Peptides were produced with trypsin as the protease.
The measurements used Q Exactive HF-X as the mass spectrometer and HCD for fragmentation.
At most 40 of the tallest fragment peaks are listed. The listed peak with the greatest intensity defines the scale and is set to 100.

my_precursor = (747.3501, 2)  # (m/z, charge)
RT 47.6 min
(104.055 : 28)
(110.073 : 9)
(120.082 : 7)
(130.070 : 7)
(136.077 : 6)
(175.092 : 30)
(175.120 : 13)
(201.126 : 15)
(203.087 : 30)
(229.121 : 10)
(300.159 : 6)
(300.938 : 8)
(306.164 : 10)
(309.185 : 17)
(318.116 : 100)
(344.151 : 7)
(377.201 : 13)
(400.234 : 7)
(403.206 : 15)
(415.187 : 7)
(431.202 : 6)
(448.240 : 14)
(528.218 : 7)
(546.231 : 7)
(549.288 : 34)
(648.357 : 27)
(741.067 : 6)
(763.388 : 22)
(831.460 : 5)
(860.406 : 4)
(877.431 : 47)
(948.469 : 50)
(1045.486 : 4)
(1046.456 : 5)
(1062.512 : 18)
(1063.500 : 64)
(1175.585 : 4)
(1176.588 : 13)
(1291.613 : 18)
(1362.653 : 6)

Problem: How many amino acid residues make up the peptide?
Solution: The peptide has 14 residues.

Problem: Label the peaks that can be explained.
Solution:
  318.12 b3
  1063.50 y10
  948.47 y9
  877.43 y8
  549.29 y5
  203.09 b2
  175.09 a2
  104.06 imm(M)
  648.36 y6
  763.39 y7
  1291.61 y12
  403.21 a4
  201.13 internal VT
  448.24 y4
  175.12 y1
  1176.59 y11
  377.20 y3
  306.16 y2
  229.12 internal DL
  546.23 b5
  344.15 internal DLN[Deamidated]
  415.19 internal ADLN[Deamidated]
  528.22 b5-H2O
  431.20 b4
  300.16 internal ADL
  1362.65 y13
  1046.46 b10
  1045.49 y10-H2O
  860.41 y8-NH3

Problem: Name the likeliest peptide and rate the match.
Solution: MADLN[Deamidated]ANDVTAAMR
P(correct): 99%
Runners-up: -

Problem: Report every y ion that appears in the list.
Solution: y1, y2, y3, y4, y5, y6, y7, y8, y9, y10, y11, y12 and y13.

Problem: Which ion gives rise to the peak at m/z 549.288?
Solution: Assignment for m/z 549.288: y5, i.e. the last 5 residues (TAAMR), charge 1+.

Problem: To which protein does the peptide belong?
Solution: Large ribosomal subunit protein uL11 (rplK, A0A9Q3XTG7, Leuconostoc gasicomitatum), residues 111 to 124.